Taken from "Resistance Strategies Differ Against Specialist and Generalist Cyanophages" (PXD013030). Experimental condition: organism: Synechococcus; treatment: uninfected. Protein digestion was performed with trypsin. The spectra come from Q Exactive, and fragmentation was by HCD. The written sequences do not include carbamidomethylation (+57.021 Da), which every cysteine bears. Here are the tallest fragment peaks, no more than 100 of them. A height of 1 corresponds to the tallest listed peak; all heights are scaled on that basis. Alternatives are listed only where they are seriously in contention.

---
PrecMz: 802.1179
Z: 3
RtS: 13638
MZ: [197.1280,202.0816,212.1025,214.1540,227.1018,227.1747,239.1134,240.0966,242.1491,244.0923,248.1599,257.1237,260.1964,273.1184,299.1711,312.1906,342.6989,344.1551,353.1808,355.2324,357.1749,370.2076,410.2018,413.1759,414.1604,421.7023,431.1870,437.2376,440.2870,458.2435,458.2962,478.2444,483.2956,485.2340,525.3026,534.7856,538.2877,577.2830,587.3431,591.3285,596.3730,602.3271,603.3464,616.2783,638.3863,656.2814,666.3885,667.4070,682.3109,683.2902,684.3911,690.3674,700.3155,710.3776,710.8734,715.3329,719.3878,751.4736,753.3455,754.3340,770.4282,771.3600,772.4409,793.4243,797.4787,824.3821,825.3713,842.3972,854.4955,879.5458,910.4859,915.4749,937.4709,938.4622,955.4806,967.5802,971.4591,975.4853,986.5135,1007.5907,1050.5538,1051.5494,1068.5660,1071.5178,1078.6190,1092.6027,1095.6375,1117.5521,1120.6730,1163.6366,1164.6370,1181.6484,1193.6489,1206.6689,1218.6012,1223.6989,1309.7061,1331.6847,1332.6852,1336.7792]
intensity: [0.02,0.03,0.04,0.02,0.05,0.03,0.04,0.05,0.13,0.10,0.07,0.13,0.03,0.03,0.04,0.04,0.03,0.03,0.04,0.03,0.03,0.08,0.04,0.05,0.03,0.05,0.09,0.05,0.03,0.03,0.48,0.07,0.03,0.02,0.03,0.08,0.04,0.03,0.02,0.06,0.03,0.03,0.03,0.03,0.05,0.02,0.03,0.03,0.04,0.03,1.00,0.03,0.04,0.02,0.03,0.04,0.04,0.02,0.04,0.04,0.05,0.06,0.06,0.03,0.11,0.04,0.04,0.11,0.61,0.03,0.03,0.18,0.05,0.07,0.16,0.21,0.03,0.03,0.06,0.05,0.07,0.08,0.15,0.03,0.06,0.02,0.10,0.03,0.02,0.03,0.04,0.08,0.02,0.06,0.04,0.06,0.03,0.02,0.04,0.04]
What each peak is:
202.0816 → NS internal
212.1025 → b3-H2O
214.1540 → LQ-CO internal
227.1018 → PE internal
227.1747 → LL internal
242.1491 → LQ internal
248.1599 → y2
257.1237 → QQ internal
273.1184 → SAN internal
299.1711 → QLG internal
312.1906 → PLT internal
342.6989 → y6²⁺
344.1551 → b4
355.2324 → LLQ internal
357.1749 → SPTA internal
370.2076 → LQQ internal
413.1759 → b5-H2O
414.1604 → b5-NH3
431.1870 → b5
437.2376 → IPEP internal
440.2870 → y4-H2O
458.2962 → y4
525.3026 → PTAAAL internal
538.2877 → PEPLT internal
587.3431 → y5
603.3464 → y11-H2O²⁺
682.3109 → b8-H2O
684.3911 → y6
753.3455 → b9-H2O
754.3340 → b9-NH3
771.3600 → b9
797.4787 → y7
824.3821 → b10-H2O
825.3713 → b10-NH3
842.3972 → b10
854.4955 → y8
937.4709 → b11-H2O
938.4622 → b11-NH3
955.4806 → b11
967.5802 → y9
1050.5538 → b12-H2O
1051.5494 → b12-H2O isotope
1068.5660 → b12
1078.6190 → y10-NH3
1095.6375 → y10
1163.6366 → b13-H2O
1164.6370 → b13-H2O isotope
1181.6484 → b13
1206.6689 → y11-NH3
1223.6989 → y11
1309.7061 → b14
1336.7792 → y12
Proposed peptides:
* ASANSPTAAALLLQQLGIPEPLTK, 99%
Modifications: none; Share of listed intensity explained: 72%; Bonds covered: 15 of 23; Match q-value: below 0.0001